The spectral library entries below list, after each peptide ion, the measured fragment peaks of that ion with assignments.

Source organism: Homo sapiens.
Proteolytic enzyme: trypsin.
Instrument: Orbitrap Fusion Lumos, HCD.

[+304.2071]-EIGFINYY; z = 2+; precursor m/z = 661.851
110.071	3	?
119.049	2	?
120.081	23	immonium F
136.076	68	immonium Y
146.060	2	?
165.055	2	?
178.406	32	?
178.413	6	?
182.081	5	y1+
222.076	2	?
228.134	9	int IN
230.170	3	?
233.092	5	?
233.165	3	?
250.118	22	int NY-CO
261.087	2	?
278.113	5	int NY
305.214	2	tag ion
345.144	12	y2+
346.176	3	?
396.155	2	?
406.262	3	a1+
434.257	20	b1+
441.262	2	?
451.320	3	?
509.239	2	?
519.346	3	a2+
547.341	15	b2+
560.373	3	?
571.314	3	?
604.363	55	b3+
723.436	25	a4+
733.420	2	b4-H2O+
750.431	2	?
751.431	100	b4+
836.520	6	a5+
864.514	27	b5+
950.562	5	a6+
978.557	36	b6+
1166.766	2	?
Confidence: confident

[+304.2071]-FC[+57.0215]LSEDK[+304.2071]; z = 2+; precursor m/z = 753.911
110.071	6	?
178.406	100	?
178.413	25	?
178.416	4	?
230.170	18	?
233.180	6	?
305.214	12	tag ion
323.224	20	?
342.211	7	?
388.288	4	?
424.288	5	a1+
442.273	4	?
451.320	31	y1+
452.282	12	b1+
508.342	4	?
564.403	6	?
566.346	6	y2+
577.854	9	?
595.373	4	?
612.313	8	b2+
695.388	5	y3+
697.401	4	a3+
721.944	4	?
725.396	9	b3+
782.422	10	y4+
812.429	4	b4+
895.502	5	y5+
941.471	8	b5+
1041.553	7	?
1055.534	10	y6+
1056.497	14	b6+
1074.507	4	?
1202.601	7	?
1277.644	4	?
1344.679	9	?
1345.676	25	?
1346.673	25	?
1349.682	15	?
1350.686	22	?
1351.690	22	?
Confidence: confident

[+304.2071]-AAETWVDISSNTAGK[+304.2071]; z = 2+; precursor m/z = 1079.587
178.406	100	?
178.413	35	?
230.170	30	?
232.176	10	?
233.180	12	?
305.214	27	tag ion
376.252	49	b1+
388.288	10	?
447.289	22	b2+
451.320	52	y1+
477.263	10	?
508.342	49	y2+
522.358	10	?
576.331	46	b3+
579.379	28	y3+
677.380	42	b4+
680.427	23	y4+
794.469	14	y5+
803.459	10	?
807.490	25	?
808.493	30	?
835.463	16	a5+
863.459	33	b5+
881.502	28	y6+
962.526	43	b6+
968.533	62	y7+
1070.580	24	prec-H2O++
1077.555	87	b7+
1081.617	46	y8+
1190.638	38	b8+
1196.644	51	y9+
1277.672	16	b9+
1295.713	23	y10+
1349.693	18	?
1478.742	10	b11+
1481.792	19	y11+
1582.841	18	y12+
1782.918	12	y14+
1996.036	12	?
1997.030	32	?
Confidence: confident